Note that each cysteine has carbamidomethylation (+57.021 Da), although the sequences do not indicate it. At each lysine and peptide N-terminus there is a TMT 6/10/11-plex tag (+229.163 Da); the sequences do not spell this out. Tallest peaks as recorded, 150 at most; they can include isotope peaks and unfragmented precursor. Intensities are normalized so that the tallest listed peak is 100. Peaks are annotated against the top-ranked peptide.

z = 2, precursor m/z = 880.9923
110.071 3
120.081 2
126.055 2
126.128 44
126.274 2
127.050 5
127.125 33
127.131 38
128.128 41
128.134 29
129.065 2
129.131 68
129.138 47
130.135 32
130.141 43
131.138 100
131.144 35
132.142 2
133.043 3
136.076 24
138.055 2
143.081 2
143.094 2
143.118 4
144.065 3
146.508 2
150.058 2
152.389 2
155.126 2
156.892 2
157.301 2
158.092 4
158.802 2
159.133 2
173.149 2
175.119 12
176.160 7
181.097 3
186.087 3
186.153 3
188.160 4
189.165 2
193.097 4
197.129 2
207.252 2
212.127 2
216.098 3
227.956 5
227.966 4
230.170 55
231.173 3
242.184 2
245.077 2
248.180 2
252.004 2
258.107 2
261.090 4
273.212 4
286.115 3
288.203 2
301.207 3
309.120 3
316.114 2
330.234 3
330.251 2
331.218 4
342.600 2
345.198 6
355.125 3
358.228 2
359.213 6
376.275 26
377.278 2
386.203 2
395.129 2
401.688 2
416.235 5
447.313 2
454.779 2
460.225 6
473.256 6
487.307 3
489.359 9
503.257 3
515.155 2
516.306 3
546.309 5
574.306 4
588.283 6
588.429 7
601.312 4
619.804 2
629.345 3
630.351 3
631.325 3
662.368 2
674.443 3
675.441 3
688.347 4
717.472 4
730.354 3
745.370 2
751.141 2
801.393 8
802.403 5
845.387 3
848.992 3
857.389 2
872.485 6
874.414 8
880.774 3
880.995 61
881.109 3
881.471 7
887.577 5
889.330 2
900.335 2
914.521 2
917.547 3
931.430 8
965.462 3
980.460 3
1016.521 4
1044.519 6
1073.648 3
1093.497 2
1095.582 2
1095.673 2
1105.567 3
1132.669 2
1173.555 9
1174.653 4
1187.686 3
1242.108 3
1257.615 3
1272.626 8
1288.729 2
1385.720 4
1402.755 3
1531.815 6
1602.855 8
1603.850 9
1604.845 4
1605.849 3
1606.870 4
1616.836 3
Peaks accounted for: 376.28: y1, 489.36: y2, 588.43: y3, 717.47: y4, 887.58: y6, 1073.65: y8, 1187.69: y10, 1288.73: y11, 359.21: b1, 473.26: b2, 574.31: b3, 631.33: b4, 688.35: b5, 745.37: b6, 874.41: b7, 931.43: b8, 1044.52: b9, 1173.56: b10, 1272.63: b11, 1385.72: b12, 857.39: b7-NH3, 331.22: a1, 546.31: a3, 1016.52: a9, 872.49: parent-NH3²⁺, 881.00: parent²⁺, 216.10: int(TGG), 230.17: tag ion, 126.13: tag reporter, 127.13: tag reporter, 127.13: tag reporter, 128.13: tag reporter, 128.13: tag reporter, 129.13: tag reporter, 129.14: tag reporter, 130.14: tag reporter, 130.14: tag reporter, 131.14: tag reporter, 131.14: tag reporter, 132.14: tag reporter 13C, 231.17: tag ion 13C, 377.28: y1 13C
Best candidate: ENTGGGEGIEVLK
Posterior probability: 99%
Bonds covered: 12 of 12 | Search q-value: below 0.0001 | Source protein: Vibrator, isoform B (vib, A0A0B4KGG5) | Protein positions: 31-43 | Species: Drosophila melanogaster | Neutral mass: 1759.970 Da | Order not shown by the fragments: none

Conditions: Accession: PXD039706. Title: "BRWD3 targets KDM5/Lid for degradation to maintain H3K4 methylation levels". The origin of the sample is Drosophila melanogaster. 18-24 h embryos lysed in NP40 buffer; anti-HA magnetic bead IP; methanol/chloroform precipitation, trypsin digestion, TMT10plex labelling, pooled; MudPIT (C18/SCX) nanoLC-MS/MS with data-dependent HCD on Orbitrap. Recorded for this sample: material: embryos; time: 18-24 h after egg laying; extract: anti-HA immunoprecipitation; mixed conditions: BRWD3-HA IP and Oregon-R control IP, 3 replicates each. For digestion, trypsin was used. The mass spectrometer used was Orbitrap Fusion, with HCD as the fragmentation method.